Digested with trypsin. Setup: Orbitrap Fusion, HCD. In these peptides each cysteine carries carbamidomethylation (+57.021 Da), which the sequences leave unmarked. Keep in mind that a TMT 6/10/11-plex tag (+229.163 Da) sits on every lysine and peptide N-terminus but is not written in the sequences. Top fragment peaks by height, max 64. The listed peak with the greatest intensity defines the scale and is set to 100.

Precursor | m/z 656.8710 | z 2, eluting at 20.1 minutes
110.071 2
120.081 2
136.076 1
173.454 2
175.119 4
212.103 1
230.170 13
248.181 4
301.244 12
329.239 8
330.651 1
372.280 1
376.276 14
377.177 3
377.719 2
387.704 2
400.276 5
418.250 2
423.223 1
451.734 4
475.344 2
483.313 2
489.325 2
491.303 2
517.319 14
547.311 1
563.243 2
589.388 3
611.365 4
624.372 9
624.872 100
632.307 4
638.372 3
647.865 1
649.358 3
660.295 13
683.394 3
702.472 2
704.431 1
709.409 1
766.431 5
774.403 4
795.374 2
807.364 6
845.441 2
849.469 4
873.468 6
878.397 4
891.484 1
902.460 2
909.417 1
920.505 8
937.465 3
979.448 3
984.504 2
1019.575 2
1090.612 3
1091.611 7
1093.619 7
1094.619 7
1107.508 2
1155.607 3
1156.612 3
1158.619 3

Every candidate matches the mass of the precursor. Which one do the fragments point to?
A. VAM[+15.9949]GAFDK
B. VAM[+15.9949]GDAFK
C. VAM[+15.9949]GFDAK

Answer: A
The number of matched b and y ions is 10 for A, 8 for B and 8 for C.

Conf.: very strong
Assigned peaks:
imm(F)	120.081
intact tag	230.170
a1	301.244
b1	329.239
a2	372.280
y1	376.276
b2	400.276
b3-CH4SO	483.313
y2	491.303
b3	547.311
precursor-CH4SO++	624.872
y3	638.372
precursor-H2O++	647.865
y4	709.409
y5	766.431
y6-CH4SO	849.469
b7-CH4SO	873.468
y7-CH4SO	920.505
b7	937.465
y7	984.504